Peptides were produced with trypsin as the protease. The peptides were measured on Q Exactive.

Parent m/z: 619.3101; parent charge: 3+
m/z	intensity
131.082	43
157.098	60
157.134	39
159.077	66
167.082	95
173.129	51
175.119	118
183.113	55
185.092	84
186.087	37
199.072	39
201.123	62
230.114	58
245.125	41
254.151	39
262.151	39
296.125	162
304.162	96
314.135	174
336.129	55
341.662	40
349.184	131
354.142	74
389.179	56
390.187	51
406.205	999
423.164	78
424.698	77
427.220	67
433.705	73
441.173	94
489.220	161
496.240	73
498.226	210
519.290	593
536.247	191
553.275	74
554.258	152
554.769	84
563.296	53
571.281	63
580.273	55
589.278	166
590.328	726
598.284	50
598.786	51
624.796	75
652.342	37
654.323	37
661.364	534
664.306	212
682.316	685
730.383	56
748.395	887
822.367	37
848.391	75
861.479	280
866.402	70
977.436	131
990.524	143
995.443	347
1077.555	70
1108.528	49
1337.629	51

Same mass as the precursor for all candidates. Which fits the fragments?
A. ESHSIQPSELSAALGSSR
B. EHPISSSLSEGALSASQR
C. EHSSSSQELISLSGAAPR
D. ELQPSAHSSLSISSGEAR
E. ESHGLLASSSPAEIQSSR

Candidate A.

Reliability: 0.99
Assignments:
* 131.08 = int(SA-CO)
* 157.10 = int(PS-CO)
* 159.08 = int(SA)
* 167.08 = int(PS-H2O)
* 173.13 = int(SI-CO)
* 175.12 = y1
* 183.11 = int(SI-H2O)
* 185.09 = int(PS)
* 199.07 = b2-H2O
* 201.12 = int(SI)
* 230.11 = int(SAA)
* 245.13 = y2-NH3
* 262.15 = y2
* 296.13 = int(PSE-H2O)
* 314.14 = int(PSE)
* 336.13 = b3-H2O
* 341.66 = b6 2+
* 349.18 = y3
* 354.14 = b3
* 389.18 = y4-NH3
* 390.19 = b7 2+
* 406.21 = y4
* 423.16 = b4-H2O
* 424.70 = b8-H2O 2+
* 427.22 = int(PSEL)
* 433.71 = b8 2+
* 441.17 = b4
* 489.22 = b9-H2O 2+
* 498.23 = b9 2+
* 519.29 = y5
* 536.25 = b5-H2O
* 554.26 = b5
* 554.77 = b10 2+
* 589.28 = b11-H2O 2+
* 590.33 = y6
* 598.28 = b11 2+
* 598.79 = b11 2+ isotope
* 624.80 = b12-H2O 2+
* 654.32 = a6
* 661.36 = y7
* 664.31 = b6-H2O
* 682.32 = b6
* 730.38 = y8-H2O
* 748.40 = y8
* 848.39 = b8-H2O
* 861.48 = y9
* 866.40 = b8
* 977.44 = b9-H2O
* 990.52 = y10
* 995.44 = b9
* 1077.56 = y11
* 1108.53 = b10
* 1337.63 = b13